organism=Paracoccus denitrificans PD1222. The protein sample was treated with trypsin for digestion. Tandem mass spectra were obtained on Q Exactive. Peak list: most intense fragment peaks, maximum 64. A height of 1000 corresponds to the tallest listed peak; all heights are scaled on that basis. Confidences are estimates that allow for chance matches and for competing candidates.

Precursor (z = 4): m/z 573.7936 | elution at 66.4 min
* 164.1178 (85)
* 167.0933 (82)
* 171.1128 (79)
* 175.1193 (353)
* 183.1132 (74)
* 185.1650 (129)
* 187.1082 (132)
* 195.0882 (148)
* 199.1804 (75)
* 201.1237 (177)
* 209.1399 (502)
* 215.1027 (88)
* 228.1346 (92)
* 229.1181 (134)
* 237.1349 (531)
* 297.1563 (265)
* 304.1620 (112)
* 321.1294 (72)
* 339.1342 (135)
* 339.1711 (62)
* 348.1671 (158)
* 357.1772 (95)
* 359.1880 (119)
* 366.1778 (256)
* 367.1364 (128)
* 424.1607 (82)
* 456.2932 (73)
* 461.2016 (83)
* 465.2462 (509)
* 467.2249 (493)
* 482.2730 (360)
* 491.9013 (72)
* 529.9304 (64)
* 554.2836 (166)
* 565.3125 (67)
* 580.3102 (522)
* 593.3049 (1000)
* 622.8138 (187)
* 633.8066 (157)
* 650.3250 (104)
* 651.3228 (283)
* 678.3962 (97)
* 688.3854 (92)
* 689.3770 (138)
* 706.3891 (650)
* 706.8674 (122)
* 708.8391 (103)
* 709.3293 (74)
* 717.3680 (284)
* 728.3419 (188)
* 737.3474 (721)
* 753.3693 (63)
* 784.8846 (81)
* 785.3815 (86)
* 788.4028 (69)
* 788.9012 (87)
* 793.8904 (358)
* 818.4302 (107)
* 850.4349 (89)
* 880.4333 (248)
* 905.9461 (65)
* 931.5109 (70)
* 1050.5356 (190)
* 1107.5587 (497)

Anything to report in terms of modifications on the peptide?
The answer is no.

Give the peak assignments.
internal GH-CO = 167.0933; internal LG = 171.1128; y1 = 175.1193; internal GH = 195.0882; internal VE-CO = 201.1237; a2 = 209.1399; internal VQ = 228.1346; internal VE = 229.1181; b2 = 237.1349; b5++ = 297.1563; y2 = 304.1620; b3-H2O = 348.1671; internal EVQ = 357.1772; y5++ = 359.1880; b3 = 366.1778; internal GDGH = 367.1364; b4 = 465.2462; y3 = 467.2249; y13+++ = 491.9013; y9++ = 554.2836; a5 = 565.3125; y4 = 580.3102; b5 = 593.3049; y10++ = 622.8138; b13++ = 650.3250; y11++ = 651.3228; a6 = 678.3962; b6-H2O = 688.3854; b6 = 706.3891; b14++ = 706.8674; y12++ = 708.8391; y5 = 717.3680; y13-H2O++ = 728.3419; y13++ = 737.3474; y14-H2O++ = 784.8846; y14-NH3++ = 785.3815; b15++ = 788.4028; b15++ M+1 = 788.9012; y14++ = 793.8904; y15++ = 850.4349; y6 = 880.4333; y16-NH3++ = 905.9461; y8 = 1050.5356; y9 = 1107.5587

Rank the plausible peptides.
HVEVQLLGDGHGGLYHLYER
Posterior probability: 0.99
Competing matches: nothing close

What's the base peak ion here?
m/z 593.3049, ion b5, the first 5 residues (HVEVQ), charge 1+.

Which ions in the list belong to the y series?
y1, y2, y3, y4, y5, y6, y8, y9, y10, y11, y12, y13, y14 and y15.

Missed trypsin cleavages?
Zero missed sites.

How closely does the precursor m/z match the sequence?
The deviation from the calculated m/z of 573.7935 is +0.3 ppm.